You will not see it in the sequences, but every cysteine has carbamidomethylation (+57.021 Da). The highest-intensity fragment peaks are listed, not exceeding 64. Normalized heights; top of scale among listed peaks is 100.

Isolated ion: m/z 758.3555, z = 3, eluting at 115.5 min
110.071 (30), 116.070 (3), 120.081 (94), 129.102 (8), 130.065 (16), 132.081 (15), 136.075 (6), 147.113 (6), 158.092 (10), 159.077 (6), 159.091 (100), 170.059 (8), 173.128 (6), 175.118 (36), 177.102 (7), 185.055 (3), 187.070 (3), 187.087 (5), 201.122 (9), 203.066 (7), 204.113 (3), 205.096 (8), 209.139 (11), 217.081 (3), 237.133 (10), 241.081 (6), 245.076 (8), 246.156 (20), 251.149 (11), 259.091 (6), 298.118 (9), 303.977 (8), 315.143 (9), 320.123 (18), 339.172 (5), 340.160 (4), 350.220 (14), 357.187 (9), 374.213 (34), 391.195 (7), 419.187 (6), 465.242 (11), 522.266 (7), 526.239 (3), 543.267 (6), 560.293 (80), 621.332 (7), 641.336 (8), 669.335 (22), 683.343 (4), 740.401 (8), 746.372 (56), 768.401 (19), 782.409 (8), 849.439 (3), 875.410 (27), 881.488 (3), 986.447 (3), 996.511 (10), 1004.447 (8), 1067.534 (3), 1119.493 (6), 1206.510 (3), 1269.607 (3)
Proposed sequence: FGDVLHVLDASDEEWWQAR
Reliability: confident
Mods: none | Molecular formula: C103H145N27O32 | Theoretical neutral mass: 2272.0549 Da | Error: -4.5 ppm | Share of listed intensity explained: 84% | Cleavages seen: 16 of 18 | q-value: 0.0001 | Measured neutral mass: 2272.045 Da | Stretches of unproven order: F1-G2, L5-H6
Peak annotations:
imm(H) 110.07
imm(F) 120.08
y1-NH3 158.09
int. AS 159.08
imm(W) 159.09
y1 175.12
a2 177.10
int. SD-H2O 185.06
int. DA 187.07
b2-H2O 187.09
int. SD 203.07
b2 205.10
int. HV-CO 209.14
int. DE-CO 217.08
int. HV 237.13
int. EE-H2O 241.08
int. DE 245.08
y2 246.16
int. LH 251.15
int. EE 259.09
int. WQ 315.14
b3 320.12
int. VLH 350.22
y3-NH3 357.19
y3 374.21
a4 391.20
b4 419.19
int. DVLH 465.24
y4-NH3 543.27
y4 560.29
a6 641.34
b6 669.34
y5 746.37
b7 768.40
y6 875.41
b8 881.49
y7-H2O 986.45
b9 996.51
y7 1004.45
y8 1119.49
y9 1206.51
b12 1269.61

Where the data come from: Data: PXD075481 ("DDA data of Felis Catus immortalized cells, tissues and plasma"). Source species: Felis catus. Recorded for this sample: material: brain tissue; health: healthy. The protein sample was treated with trypsin for digestion. Fragmentation was carried out by HCD, with Q Exactive HF as the instrument.